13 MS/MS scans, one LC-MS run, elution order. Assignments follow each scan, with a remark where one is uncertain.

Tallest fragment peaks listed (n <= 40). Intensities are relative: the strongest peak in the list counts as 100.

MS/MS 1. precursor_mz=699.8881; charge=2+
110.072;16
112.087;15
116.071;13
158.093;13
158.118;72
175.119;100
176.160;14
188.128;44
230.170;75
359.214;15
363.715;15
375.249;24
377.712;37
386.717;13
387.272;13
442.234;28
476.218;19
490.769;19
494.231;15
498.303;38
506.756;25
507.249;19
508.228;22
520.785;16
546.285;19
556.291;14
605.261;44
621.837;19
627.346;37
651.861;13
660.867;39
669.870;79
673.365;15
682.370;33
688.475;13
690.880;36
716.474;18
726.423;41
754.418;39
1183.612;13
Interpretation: [TMT6plex]-EK[TMT6plex]EEVIR and a calcium ion in place of two protons (+37.947 Da), position not fixed by the fragments, probability 0.90
Species: Mus musculus
Precursor neutral mass: 1397.762 Da
Matched peaks:
175.119 → y1
230.170 → whole tag
498.303 → y4-H2O
690.880 → precursor-H2O^2
506.756 → b4^2
716.474 → b2
520.785 → y6^2
112.087 → imm R-NH3
359.214 → b1
556.291 → b5^2
387.272 → y3
688.475 → a2
158.093 → y1-NH3

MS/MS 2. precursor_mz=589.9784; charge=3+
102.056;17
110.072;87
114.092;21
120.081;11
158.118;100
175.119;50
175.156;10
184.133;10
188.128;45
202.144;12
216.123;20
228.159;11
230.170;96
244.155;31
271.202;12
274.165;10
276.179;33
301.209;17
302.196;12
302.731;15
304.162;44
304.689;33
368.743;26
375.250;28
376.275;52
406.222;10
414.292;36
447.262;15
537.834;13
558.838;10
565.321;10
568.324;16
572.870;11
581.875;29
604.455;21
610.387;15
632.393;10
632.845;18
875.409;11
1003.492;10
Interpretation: [TMT6plex]-R[Methyl]VQHELEEAEER, probability 0.25 / [TMT6plex]-RVQHE[Methyl]LEEAEER, probability 0.10
Precursor neutral mass: 1766.913 Da
Matched peaks, taking the likeliest candidate:
230.170 → whole tag
110.072 → imm H
175.119 → y1
304.162 → y2
632.845 → b8^2
102.056 → imm E
568.324 → b7^2
610.387 → b3-NH3
447.262 → b5^2
875.409 → y7

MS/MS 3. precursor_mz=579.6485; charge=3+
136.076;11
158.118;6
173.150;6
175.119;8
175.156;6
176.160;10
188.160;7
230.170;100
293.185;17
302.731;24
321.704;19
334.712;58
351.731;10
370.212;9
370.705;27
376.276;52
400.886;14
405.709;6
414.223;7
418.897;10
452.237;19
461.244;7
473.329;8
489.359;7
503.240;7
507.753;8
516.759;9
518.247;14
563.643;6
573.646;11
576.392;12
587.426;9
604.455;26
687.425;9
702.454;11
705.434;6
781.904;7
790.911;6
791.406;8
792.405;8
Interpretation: no peptide assigned
Precursor neutral mass: 1735.924 Da

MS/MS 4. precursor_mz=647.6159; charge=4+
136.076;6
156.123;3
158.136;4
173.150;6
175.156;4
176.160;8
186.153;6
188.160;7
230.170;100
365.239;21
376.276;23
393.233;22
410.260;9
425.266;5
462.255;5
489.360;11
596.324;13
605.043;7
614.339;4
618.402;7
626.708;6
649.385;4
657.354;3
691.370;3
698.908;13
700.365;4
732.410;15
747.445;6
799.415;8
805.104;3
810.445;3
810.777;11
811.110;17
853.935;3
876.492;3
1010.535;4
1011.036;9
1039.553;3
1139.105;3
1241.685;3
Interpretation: [TMT6plex]-YS[Dehydrated]QK[TMT6plex]EDK[TMT6plex]YEEEIK[TMT6plex], probability 0.55 / [TMT6plex]-YSQK[TMT6plex]ED[Dehydrated]K[TMT6plex]YEEEIK[TMT6plex], probability 0.30 / [TMT6plex]-YSQK[TMT6plex]E[Dehydrated]DK[TMT6plex]YEEEIK[TMT6plex], probability 0.05
Precursor neutral mass: 2586.434 Da
Matched peaks, taking the likeliest candidate:
230.170 → whole tag
376.276 → y1
393.233 → b1
365.239 → a1
732.410 → y12^3
596.324 → b6^2
698.908 → y7^2
489.360 → y2
618.402 → y3
136.076 → imm Y
747.445 → y4
462.255 → b2
614.339 → b9^3
700.365 → b11^3
1039.553 → y6
876.492 → y5
657.354 → b10^3

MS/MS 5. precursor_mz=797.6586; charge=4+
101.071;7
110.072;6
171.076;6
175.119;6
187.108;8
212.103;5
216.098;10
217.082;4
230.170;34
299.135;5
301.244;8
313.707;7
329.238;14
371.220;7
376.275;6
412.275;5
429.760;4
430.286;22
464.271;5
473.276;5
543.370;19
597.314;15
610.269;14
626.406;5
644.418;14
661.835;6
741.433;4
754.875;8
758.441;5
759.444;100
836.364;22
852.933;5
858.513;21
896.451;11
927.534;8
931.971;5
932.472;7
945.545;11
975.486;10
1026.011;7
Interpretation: [TMT6plex]-VTLTDVSQTSASLM[Oxidation]WEK[TMT6plex]PEHD[Dehydrated]GGSR, probability 0.60 / [TMT6plex]-VTLTDVSQTSASLM[Oxidation]WEK[TMT6plex]PEHDGGS[Dehydrated]R, probability 0.25
Precursor neutral mass: 3186.605 Da
Matched peaks, taking the likeliest candidate:
759.444 → b5
230.170 → whole tag
836.364 → y8
430.286 → b2
858.513 → b6
543.370 → b3
597.314 → y9^2
329.238 → b1
610.269 → y6
644.418 → b4
945.545 → b7
216.098 → int. SQ
187.108 → int. VS
754.875 → y11^2
301.244 → a1
927.534 → b7-H2O
101.071 → imm Q
110.072 → imm H
661.835 → y10^2
175.119 → y1
626.406 → b4-H2O
412.275 → b2-H2O
217.082 → int. TD
741.433 → b5-H2O

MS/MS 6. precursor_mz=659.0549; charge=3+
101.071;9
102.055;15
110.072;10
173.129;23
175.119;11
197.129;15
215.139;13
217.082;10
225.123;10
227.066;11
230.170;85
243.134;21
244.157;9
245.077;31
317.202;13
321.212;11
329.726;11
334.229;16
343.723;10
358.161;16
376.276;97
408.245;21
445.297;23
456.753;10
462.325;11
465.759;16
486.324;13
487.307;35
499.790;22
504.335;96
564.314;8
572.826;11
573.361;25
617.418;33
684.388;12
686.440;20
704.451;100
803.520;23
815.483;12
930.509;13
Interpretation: SK[TMT6plex]QLEDELVSLQK[TMT6plex], probability 0.99
PTMs: a TMT 6/10/11-plex tag on K2 and a TMT 6/10/11-plex tag on K13
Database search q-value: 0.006
Species: Mus musculus
Precursor neutral mass: 1974.143 Da
Matched peaks:
704.451 → y4
376.276 → y1
504.335 → y2
230.170 → whole tag
487.307 → y2-NH3
617.418 → y3
245.077 → int. ED
573.361 → b3
803.520 → y5
445.297 → b2
243.134 → int. LE
408.245 → b5^2
686.440 → b4
358.161 → int. LED
465.759 → b6^2
102.055 → imm E
486.324 → y2-H2O
215.139 → int. LE-CO
930.509 → b6
815.483 → b5
227.066 → int. ED-H2O
456.753 → b6-H2O^2
217.082 → int. ED-CO
225.123 → int. LE-H2O
343.723 → b4^2
101.071 → imm Q
244.157 → y2-NH3^2

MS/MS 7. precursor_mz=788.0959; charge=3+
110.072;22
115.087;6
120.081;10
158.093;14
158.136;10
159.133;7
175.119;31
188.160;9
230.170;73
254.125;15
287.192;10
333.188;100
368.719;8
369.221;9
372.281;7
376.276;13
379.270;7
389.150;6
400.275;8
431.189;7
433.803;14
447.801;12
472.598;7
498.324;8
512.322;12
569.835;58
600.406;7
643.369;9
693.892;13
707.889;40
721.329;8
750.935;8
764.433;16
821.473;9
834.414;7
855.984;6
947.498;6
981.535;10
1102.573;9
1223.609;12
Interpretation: [TMT6plex]-GLK[TMT6plex]HEDFELLC[Carbamidomethyl]LDGTR picked at isotope +1, probability 0.99
PTMs: a TMT 6/10/11-plex tag on the N-terminus, a TMT 6/10/11-plex tag on K3 and carbamidomethylation on C11
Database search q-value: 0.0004
Species: Mus musculus
Precursor neutral mass: 2361.266 Da (M+1 peak)
Matched peaks:
333.188 → y3
230.170 → whole tag
569.835 → b6^2
707.889 → b8^2
175.119 → y1
110.072 → imm H
764.433 → b9^2
158.093 → y1-NH3
447.801 → b4^2
512.322 → b5^2
1223.609 → y10
287.192 → b1
120.081 → imm F
643.369 → b7^2
400.275 → b2
721.329 → y6
379.270 → b3^2
834.414 → y7
372.281 → a2
431.189 → y4-NH3
389.150 → int. C[Carbamidomethyl]LD
947.498 → y8

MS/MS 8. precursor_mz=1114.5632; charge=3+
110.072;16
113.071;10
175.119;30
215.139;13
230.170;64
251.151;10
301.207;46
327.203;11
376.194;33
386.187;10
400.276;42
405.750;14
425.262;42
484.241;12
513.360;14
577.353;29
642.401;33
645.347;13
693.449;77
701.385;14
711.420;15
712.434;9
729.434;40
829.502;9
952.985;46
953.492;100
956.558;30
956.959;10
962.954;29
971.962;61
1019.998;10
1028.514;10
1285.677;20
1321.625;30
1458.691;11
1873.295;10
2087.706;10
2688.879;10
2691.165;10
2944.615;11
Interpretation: [TMT6plex]-AVLESVQVDDPSGLEIHTTSNC[Carbamidomethyl]LHFVSR picked at isotope +2, probability 0.85
PTMs: a TMT 6/10/11-plex tag on the N-terminus and carbamidomethylation on C22
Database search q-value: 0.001
Species: Mus musculus
Precursor neutral mass: 3340.668 Da (M+2 peak)
Matched peaks:
230.170 → whole tag
301.207 → b1
400.276 → b2
729.434 → b5
642.401 → b4
175.119 → y1
1321.625 → y11
956.558 → b7
1285.677 → b10
110.072 → imm H
711.420 → b5-H2O
513.360 → b3
645.347 → y5
484.241 → int. PSGLE
1458.691 → y12
327.203 → int. VQV

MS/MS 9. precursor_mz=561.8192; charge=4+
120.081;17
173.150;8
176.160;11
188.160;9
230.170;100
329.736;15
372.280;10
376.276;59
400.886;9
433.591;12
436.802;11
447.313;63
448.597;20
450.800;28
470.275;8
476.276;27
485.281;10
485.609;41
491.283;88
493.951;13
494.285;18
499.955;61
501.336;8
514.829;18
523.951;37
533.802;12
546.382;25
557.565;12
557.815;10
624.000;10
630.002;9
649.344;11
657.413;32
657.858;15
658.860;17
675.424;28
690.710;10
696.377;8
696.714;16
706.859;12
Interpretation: [TMT6plex]-AK[TMT6plex]LEQLFQDEVAK[TMT6plex] and a calcium ion in place of two protons (+37.947 Da), position not fixed by the fragments, probability 0.90
Species: Mus musculus
Precursor neutral mass: 2243.248 Da
Matched peaks:
230.170 → whole tag
447.313 → y2
376.276 → y1
657.413 → y4-H2O
675.424 → y4
546.382 → y3
120.081 → imm F
329.736 → b2^2
533.802 → b5^2
557.565 → precursor-NH3^4
557.815 → precursor-NH3^4 iso1

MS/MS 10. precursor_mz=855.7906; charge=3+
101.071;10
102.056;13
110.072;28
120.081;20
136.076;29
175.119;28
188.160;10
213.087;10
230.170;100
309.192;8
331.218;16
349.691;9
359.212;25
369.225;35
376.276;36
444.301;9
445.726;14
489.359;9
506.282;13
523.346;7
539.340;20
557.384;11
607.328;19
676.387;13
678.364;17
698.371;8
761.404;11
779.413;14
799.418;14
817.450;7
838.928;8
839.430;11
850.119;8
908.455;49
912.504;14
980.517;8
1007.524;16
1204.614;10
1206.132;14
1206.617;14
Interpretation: [TMT6plex]-EFTATEVQSETALLTW[Trp->Kynurenin]RPPR, probability 0.40
Precursor neutral mass: 2564.350 Da
Matched peaks:
230.170 → whole tag
908.455 → b6
369.225 → y3
175.119 → y1
359.212 → b1
120.081 → imm F
607.328 → b3
678.364 → b4
331.218 → a1
1007.524 → b7
912.504 → y7-NH3
799.418 → y6-NH3
779.413 → b5
102.056 → imm E
506.282 → b2
761.404 → b5-H2O
1204.614 → b9-H2O
101.071 → imm Q
349.691 → y5-NH3^2
698.371 → y5-NH3
850.119 → precursor-NH3^3

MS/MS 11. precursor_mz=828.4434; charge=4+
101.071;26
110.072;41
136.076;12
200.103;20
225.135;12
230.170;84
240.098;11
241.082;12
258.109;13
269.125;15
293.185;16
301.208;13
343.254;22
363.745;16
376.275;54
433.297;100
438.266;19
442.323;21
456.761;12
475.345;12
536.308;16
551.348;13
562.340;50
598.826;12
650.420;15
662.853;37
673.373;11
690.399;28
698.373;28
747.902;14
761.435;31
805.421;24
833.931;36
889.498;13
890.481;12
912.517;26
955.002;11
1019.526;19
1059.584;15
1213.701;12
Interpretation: [TMT6plex]-AHLVFDFHQAVDGLQ[Deamidated]EVQRQAQEGK[TMT6plex] picked at isotope +1, probability 0.60 / [TMT6plex]-AHLVFDFHQAVDGLQEVQRQAQEGK[TMT6plex] picked at isotope +2, probability 0.20 / [TMT6plex]-AHLVFDFHQAVDGLQEVQRQ[Deamidated]AQEGK[TMT6plex] picked at isotope +1, probability 0.05
Species: Mus musculus
Precursor neutral mass: 3309.744 Da (M+1 peak)
Matched peaks, taking the likeliest candidate:
433.297 → y2
230.170 → whole tag
376.275 → y1
562.340 → y3
110.072 → imm H
662.853 → b9^2
833.931 → b13^2
761.435 → y5
698.373 → b10^2
690.399 → y4
912.517 → b6
101.071 → imm Q
805.421 → b12^2
200.103 → int. QA
438.266 → b2
1019.526 → b16^2
650.420 → b4
1059.584 → b7
747.902 → b11^2
301.208 → b1
889.498 → y6
551.348 → b3
258.109 → int. QE
598.826 → b8^2
456.761 → b6^2
890.481 → b14^2
240.098 → int. QE-H2O
673.373 → y4-NH3
955.002 → b15^2

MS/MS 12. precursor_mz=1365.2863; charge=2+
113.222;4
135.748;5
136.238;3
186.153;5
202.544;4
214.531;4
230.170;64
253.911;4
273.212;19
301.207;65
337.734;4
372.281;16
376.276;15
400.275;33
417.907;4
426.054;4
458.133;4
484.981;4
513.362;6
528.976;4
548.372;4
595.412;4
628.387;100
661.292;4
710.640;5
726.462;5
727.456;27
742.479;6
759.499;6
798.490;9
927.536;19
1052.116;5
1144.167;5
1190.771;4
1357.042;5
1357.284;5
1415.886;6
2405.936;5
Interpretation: [TMT6plex]-AVLDVAETGTEAAAATGVIGGIRK[TMT6plex] picked at isotope +1, probability 0.90
PTMs: a TMT 6/10/11-plex tag on the N-terminus and a TMT 6/10/11-plex tag on K24
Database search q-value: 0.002
Species: Mus musculus
Precursor neutral mass: 2728.558 Da (M+1 peak)
Matched peaks:
628.387 → b4
301.207 → b1
230.170 → whole tag
400.275 → b2
727.456 → b5
927.536 → b7
273.212 → a1
372.281 → a2
376.276 → y1
798.490 → b6
759.499 → y5
513.362 → b3
742.479 → y5-NH3

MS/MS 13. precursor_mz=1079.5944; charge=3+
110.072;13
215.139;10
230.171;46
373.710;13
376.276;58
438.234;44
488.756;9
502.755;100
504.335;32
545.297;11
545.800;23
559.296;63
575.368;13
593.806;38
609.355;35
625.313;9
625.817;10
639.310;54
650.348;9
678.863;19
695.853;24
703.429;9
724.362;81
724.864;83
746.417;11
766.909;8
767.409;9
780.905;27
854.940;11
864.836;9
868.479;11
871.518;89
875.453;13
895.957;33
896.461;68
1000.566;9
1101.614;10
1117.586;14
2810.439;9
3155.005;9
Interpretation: [TMT6plex]-GPPQHEEIC[Carbamidomethyl]LGLFTLVLTEPAQAQK[TMT6plex] picked at isotope +2, probability 0.99
PTMs: a TMT 6/10/11-plex tag on the N-terminus, carbamidomethylation on C9 and a TMT 6/10/11-plex tag on K25
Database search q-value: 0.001
Species: Mus musculus
Precursor neutral mass: 3235.761 Da (M+2 peak)
Matched peaks:
502.755 → b7^2
871.518 → y6
724.864 → b11^2 iso1
724.362 → b11^2
896.461 → b14-NH3^2
559.296 → b8^2
376.276 → y1
639.310 → b9^2
230.171 → whole tag
438.234 → b6^2
609.355 → b4
895.957 → b14-H2O^2
504.335 → y2
780.905 → b12^2
695.853 → b10^2
1117.586 → b8
110.072 → imm H
373.710 → b5^2
575.368 → y3
875.453 → b6
746.417 → b5
215.139 → int. TL
1101.614 → y8
703.429 → y4
1000.566 → y7

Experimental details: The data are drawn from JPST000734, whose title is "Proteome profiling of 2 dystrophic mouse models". The biological source of the sample is Mus musculus. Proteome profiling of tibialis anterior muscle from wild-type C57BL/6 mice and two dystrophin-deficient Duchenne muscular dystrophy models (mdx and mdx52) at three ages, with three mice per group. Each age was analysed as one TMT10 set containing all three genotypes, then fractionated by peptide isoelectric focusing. The sample: strain: C57BL/6 background; material: tibialis anterior muscle; health: mixed: healthy and Duchenne muscular dystrophy models; multiplexed genotypes: wild type, mdx, mdx52 (3 mice each); fraction: IEF fraction 66. Enzymatic digestion was performed using trypsin. Data were collected with HCD fragmentation on Q Exactive.